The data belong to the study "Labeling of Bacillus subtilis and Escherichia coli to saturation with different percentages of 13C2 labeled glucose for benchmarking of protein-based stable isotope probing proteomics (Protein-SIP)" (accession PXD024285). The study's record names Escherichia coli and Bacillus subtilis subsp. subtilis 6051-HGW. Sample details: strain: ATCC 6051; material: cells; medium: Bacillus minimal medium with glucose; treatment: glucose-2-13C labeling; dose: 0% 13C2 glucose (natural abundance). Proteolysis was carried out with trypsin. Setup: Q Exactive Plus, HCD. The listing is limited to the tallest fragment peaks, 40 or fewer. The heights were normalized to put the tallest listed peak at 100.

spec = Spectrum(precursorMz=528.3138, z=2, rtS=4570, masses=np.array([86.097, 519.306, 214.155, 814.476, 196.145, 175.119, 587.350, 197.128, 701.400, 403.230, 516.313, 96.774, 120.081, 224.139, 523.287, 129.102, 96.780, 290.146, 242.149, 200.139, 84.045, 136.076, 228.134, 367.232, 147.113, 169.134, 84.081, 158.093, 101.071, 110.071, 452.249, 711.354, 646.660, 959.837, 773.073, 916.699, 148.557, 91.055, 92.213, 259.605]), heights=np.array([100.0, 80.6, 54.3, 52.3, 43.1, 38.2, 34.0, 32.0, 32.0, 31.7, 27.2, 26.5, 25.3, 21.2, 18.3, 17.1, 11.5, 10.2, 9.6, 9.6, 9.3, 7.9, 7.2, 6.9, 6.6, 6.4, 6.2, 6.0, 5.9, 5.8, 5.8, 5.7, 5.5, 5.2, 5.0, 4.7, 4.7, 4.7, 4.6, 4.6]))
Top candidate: QILNALIDR
Reliability: almost certain, 99%
PTMs: none; Molecular formula: C46H82N14O14; Precursor mass error: -0.4 ppm; Share of listed intensity explained: 70%; Backbone bonds with an ion: 7 of 8; Protein's organism: Bacillus subtilis; Order taken from the database: Q1-I2
Peak identities: 84.045 is immonium Q-NH3, 86.097 is immonium L/I, 101.071 is a1, 158.093 is y1-NH3, 175.119 is y1, 200.139 is internal LN-CO, 214.155 is a2, 224.139 is b2-H2O, 228.134 is internal LN, 242.149 is b2, 290.146 is y2, 403.230 is y3, 452.249 is b4-NH3, 516.313 is y4, 519.306 is prec-H2O++, 523.287 is b5-NH3, 587.350 is y5, 701.400 is y6, 814.476 is y7